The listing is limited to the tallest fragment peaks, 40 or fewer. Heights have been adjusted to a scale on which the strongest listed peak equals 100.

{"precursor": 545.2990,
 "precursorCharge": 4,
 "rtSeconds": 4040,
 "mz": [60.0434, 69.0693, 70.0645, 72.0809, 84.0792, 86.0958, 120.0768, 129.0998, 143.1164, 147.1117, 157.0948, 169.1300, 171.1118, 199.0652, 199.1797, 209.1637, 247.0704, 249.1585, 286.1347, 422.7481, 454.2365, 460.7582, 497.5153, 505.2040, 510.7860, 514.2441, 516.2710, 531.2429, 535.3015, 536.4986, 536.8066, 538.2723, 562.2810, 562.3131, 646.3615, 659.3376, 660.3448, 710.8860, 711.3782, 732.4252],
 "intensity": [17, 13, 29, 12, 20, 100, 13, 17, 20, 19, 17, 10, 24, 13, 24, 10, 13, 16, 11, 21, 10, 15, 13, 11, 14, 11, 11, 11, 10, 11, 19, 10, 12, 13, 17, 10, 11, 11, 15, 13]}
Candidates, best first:
- LYGVEPVESAILSGGK[Carbamyl]PGPHK (35%)
Measured neutral mass: 2177.167 Da
Marked peaks: 147.1117 [y1], 535.3015 [y5], 454.2365 [y9++], 510.7860 [y10++], 646.3615 [y13++], 710.8860 [y14++], 562.2810 [b5], 659.3376 [b6], 249.1585 [a2], 60.0434 [Imm-S], 70.0645 [Imm-P], 72.0809 [Imm-V], 86.0958 [Imm-L/I]

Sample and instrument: Origin (species): Morus alba. Conditions of this sample: material: suspension culture cells; extract: total protein, phenol extraction, tryptic digest. Enzyme used for proteolysis: trypsin. For these measurements the instrument was 6550 iFunnel Q-TOF LC/MS and fragmentation was done by CID.